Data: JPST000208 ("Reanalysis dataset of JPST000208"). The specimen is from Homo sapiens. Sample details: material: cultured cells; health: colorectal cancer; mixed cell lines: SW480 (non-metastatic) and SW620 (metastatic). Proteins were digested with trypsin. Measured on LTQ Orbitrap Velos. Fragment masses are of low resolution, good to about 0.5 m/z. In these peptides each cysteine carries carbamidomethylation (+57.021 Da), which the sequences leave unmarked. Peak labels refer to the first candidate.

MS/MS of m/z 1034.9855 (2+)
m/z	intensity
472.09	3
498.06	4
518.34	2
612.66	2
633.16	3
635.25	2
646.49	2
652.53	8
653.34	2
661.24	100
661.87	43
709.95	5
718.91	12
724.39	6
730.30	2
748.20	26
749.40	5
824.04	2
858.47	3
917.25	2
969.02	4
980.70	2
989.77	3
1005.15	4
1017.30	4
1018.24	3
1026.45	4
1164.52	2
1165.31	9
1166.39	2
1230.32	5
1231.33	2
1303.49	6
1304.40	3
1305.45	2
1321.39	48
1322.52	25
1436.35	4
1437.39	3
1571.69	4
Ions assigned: y3 +CYR at 498.06, y9(2+) at 612.66, y10 +P at 1321.39, y10(2+) at 661.24, y11 +D at 1436.35, y11(2+) at 718.91, b5 at 633.16, b6 +D at 748.20, b13 at 1571.69, y10-H2O at 1303.49, b6-H2O at 730.30, y10-H2O(2+) or y10-NH3(2+) at 652.53, b6+i at 749.40, y10+i at 1322.52, y11+i at 1437.39
Assignment: IYKLDDPSCPRPECYR
Certainty: 0.90
PTMs: only the fixed ones
Precursor error: +2.8 ppm
Matched intensity: 68%
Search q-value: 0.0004
Organism: Homo sapiens
Residues the ladder does not order: I1-D5, S8-E13, C14-R16